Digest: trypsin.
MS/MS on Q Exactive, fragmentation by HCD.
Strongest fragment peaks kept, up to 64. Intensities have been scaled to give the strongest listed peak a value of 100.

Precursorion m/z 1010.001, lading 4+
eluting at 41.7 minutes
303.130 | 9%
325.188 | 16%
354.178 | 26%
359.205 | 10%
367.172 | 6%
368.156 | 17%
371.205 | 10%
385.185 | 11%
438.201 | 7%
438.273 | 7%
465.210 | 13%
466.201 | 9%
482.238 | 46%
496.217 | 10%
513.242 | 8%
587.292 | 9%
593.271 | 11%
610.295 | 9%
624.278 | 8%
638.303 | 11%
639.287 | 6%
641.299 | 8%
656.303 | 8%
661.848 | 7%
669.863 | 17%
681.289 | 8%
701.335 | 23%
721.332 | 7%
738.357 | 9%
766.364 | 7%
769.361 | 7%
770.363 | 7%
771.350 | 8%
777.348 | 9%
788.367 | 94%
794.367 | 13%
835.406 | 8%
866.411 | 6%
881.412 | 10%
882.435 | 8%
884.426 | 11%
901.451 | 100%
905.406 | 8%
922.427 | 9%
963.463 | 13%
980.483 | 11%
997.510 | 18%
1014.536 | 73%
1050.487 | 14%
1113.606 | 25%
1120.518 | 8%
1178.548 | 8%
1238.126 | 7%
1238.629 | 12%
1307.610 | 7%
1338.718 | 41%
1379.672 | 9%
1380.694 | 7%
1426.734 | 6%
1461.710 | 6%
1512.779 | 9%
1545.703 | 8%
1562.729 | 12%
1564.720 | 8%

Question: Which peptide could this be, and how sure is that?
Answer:
1. STNYSQLQQQQQQPQQQPQQQSSPQVIISNNNSPR	99%

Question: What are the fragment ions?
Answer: y8 at 901.451, y7 at 788.367, y9 at 1014.536, internal QQQP at 482.238, y12 at 1338.718, internal QQP at 354.178, y10 at 1113.606, y6 at 701.335, y18++ at 997.510, y12++ at 669.863, internal PQV at 325.188, b9 at 1050.487, b7 at 794.367, b13 at 1562.729, y22++ isotope at 1238.629, y8-NH3 at 884.426, internal QQQ at 385.185, y3 at 359.205, b3 at 303.130, y14 at 1512.779, b7-NH3 at 777.348, b8 at 922.427, y5 at 587.292, b10 at 1178.548, b13-NH3 at 1545.703, internal QQQQ at 513.242, internal PQQQSS at 656.303, b6 at 681.289, b8-NH3 at 905.406, y7-H2O at 770.363, y22++ at 1238.126, internal PQVI at 438.273